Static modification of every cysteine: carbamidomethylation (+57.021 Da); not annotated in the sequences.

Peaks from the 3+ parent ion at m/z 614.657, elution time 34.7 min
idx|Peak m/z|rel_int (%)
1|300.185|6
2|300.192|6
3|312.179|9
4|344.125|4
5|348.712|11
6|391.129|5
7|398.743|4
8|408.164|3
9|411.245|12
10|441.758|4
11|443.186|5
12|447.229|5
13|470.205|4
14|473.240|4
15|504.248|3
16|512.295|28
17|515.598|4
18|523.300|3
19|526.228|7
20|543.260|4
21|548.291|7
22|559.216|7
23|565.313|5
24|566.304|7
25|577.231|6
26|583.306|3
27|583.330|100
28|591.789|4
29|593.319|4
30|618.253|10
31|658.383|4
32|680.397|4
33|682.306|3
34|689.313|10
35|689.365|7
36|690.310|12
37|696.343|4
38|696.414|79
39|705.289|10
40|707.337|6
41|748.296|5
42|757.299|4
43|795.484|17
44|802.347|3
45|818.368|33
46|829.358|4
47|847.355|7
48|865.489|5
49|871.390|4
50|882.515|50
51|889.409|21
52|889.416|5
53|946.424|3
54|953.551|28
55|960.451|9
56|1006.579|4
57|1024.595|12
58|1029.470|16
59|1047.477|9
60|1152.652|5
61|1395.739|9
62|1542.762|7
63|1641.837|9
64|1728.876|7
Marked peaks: y2 +HR (312.179) | y3 +V (411.245) | y4 +T (512.295) | y5 +A (583.330) | y6 +L (696.414) | y6 2+ (348.712) | y7 +V (795.484) | y8 +S (882.515) | y8 2+ (441.758) | y9 +A (953.551) | y10 +A (1024.595) | y11 +Q (1152.652) | y14 +GGE (1395.739) | y15 +M[Oxidation] (1542.762) | y16 +V (1641.837) | y17 +S (1728.876) | b3 +ISV (300.192) | b4 +M[Oxidation] (447.229) | b5 +G (504.248) | b7 +GE (690.310) | b8 +Q (818.368) | b9 +A (889.409) | b10 +A (960.451) | b11 +S (1047.477) | y5-H2O (565.313) | y5-NH3 (566.304) | y8-NH3 (865.489) | y10-H2O (1006.579) | y14-H2O 2+ (689.365) | b6-H2O (543.260) | b9-H2O (871.390) | b11-H2O (1029.470) | M[Oxidation]GGE internal (391.129)
Peptide matches: {"ISVM[Oxidation]GGEQAASVLATVHR": "99%"}
PTMs: oxidation on M4 | Monoisotopic mass: 1840.9465 Da | Intensity explained: 78% | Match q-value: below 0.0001 | From protein: Methylcrotonyl-CoA carboxylase carboxyl transferase subunit (CCNA_02252, A0A0H3CBL1) | Location: 442-459 | Stretches of unproven order: G6-E7, H17-R18

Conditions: Sample species: Caulobacter vibrioides NA1000. The sample: strain: NA1000; material: whole cells. Protein digestion was performed with trypsin. Instrument | timsTOF Pro.